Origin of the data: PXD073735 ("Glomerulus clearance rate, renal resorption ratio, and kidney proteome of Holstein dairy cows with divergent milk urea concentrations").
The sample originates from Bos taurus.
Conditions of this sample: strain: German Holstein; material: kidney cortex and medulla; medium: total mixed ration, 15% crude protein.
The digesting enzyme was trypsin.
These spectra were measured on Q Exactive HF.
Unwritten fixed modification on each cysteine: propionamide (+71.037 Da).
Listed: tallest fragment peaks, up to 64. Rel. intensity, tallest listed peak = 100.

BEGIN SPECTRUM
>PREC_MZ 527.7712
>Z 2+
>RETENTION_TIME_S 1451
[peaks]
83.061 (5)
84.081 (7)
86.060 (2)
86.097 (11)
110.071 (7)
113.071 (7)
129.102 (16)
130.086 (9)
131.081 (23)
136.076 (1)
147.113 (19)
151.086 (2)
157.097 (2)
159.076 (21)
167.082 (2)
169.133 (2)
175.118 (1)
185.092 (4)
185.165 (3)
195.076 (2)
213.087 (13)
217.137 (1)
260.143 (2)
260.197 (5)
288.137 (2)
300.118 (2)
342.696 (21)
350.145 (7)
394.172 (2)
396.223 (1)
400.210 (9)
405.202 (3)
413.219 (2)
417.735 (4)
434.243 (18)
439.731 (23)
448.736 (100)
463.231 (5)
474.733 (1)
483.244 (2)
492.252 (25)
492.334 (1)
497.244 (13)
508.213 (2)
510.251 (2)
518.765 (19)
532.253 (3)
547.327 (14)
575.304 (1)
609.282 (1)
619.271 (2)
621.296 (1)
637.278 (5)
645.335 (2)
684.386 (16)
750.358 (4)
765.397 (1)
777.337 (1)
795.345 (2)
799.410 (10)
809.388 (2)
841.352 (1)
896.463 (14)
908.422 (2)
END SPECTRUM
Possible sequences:
1. ASPDHICIK | 0.99
Mods: only the fixed ones | Formula: C45H75N13O14S | Theoretical neutral mass: 1053.5277 Da | Precursor error: +0.1 ppm | Intensity explained: 86% | Cleavages seen: 8 of 8 | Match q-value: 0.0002 | From protein: Acyl-coenzyme A synthetase ACSM1, mitochondrial (ACSM1, Q9BEA2) | Peptide ends: one end was not made by the enzyme | Residues whose order the peaks leave open: none
Fragment assignments:
  448.736 y7++
  492.252 y8++
  131.081 a2
  439.731 y7-H2O++
  342.696 y5++
  159.076 b2
  147.113 y1
  518.765 precursor-H2O++
  434.243 y3
  684.386 y5
  129.102 y1-H2O
  547.327 y4
  896.463 y7
  213.087 internal PD
  86.097 imm(L/I)
  799.410 y6
  400.210 y6++
  130.086 y1-NH3
  84.081 imm(K-NH3)
  350.145 internal PDH
  110.071 imm(H)
  637.278 internal PDHIC
  260.197 y2
  463.231 internal PDHI
  185.092 internal SP
  750.358 internal PDHICI
  483.244 y8-H2O++
  157.097 internal SP-CO
  167.082 internal SP-H2O
  288.137 internal IC
  795.345 b7
  300.118 internal SPD
  508.213 b5
  260.143 internal IC-CO
  908.422 b8
  621.296 b6
  777.337 b7-H2O